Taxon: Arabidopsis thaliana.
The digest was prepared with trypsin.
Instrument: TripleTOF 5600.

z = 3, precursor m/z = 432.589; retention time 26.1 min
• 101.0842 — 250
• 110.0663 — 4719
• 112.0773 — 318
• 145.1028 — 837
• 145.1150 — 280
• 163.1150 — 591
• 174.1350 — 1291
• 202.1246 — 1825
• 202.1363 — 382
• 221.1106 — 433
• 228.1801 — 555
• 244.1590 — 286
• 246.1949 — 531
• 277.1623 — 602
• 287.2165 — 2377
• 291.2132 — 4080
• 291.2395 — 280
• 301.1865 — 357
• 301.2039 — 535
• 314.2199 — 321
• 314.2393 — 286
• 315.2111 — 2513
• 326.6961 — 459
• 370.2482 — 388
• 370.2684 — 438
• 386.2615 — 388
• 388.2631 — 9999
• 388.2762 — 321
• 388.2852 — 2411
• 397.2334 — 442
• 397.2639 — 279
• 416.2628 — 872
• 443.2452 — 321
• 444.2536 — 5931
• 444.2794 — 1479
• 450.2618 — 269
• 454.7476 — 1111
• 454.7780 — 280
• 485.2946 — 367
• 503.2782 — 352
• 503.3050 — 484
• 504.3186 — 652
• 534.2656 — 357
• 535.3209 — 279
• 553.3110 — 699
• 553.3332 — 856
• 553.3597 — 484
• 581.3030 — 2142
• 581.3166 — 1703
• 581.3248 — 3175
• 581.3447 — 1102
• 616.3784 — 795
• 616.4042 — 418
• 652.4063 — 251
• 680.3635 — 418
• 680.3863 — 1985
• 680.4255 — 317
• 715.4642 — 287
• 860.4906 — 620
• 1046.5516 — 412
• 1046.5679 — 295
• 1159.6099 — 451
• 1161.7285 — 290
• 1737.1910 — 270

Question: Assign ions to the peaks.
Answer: 174.1350 -> a1; 287.2165 -> a2; 291.2132 -> y1; 315.2111 -> b2; 388.2631 -> y2; 397.2334 -> b6++; 416.2628 -> a3; 444.2536 -> b3; 454.7476 -> b7++; 503.2782 -> b8++; 581.3166 -> b4; 616.3784 -> y4; 680.3863 -> b5

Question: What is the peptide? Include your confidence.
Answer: [iTRAQ4plex]-GIEHVIDPK[iTRAQ4plex]
Reliability: 99%

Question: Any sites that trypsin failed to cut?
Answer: No site was missed.

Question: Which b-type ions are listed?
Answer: b2, b3, b4, b5, b6, b7 and b8.